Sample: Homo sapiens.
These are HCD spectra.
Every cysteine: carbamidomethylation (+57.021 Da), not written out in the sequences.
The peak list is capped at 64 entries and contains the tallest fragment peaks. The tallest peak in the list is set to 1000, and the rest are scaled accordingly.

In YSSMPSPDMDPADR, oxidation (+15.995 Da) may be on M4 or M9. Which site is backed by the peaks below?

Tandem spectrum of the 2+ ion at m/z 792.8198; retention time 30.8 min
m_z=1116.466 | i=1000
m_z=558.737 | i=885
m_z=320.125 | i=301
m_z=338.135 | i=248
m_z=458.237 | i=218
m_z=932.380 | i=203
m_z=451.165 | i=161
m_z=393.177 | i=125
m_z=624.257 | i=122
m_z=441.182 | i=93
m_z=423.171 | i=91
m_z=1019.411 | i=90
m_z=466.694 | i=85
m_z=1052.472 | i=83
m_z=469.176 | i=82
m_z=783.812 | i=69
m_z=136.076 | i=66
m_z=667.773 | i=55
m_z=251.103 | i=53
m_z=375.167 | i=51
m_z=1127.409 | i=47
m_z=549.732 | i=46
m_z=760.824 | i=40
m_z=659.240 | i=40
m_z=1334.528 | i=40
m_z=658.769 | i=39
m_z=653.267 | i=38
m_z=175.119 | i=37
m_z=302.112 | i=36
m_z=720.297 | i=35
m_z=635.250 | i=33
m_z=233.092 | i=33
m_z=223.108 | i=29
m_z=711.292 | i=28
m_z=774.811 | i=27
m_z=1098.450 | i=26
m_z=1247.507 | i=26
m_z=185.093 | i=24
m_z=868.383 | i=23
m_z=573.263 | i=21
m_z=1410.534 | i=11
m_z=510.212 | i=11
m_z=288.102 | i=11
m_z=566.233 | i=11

Localization to M9 is in line with y10++ at 558.737, y8 at 932.380 and y10 at 1116.466; localization to M4 is not. YSSMPSPDM(+15.99)DPADR, modified at M9.

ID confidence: almost certain
Fragment matches: 136.076: Imm-Y, 175.119: y1, 185.093: int PS, 223.108: a2, 233.092: b2-H2O, 251.103: b2, 320.125: b3-H2O, 338.135: b3, 441.182: a4, 451.165: b4-H2O, 458.237: y4, 466.694: y8++, 469.176: b4, 510.212: y9++, 549.732: y10-H2O++, 558.737: y10++, 566.233: b5, 573.263: y5, 624.257: y11++, 635.250: b6-H2O, 653.267: b6, 658.769: y12-H2O++, 659.240: int PSPDM(+15.99)D, 667.773: y12++, 711.292: y13++, 720.297: y6, 760.824: prec-CH4SO++, 783.812: prec-H2O++, 868.383: y8-CH4SO, 932.380: y8, 1019.411: y9, 1052.472: y10-CH4SO, 1098.450: y10-H2O, 1116.466: y10, 1127.409: b10, 1247.507: y11, 1334.528: y12, 1410.534: b13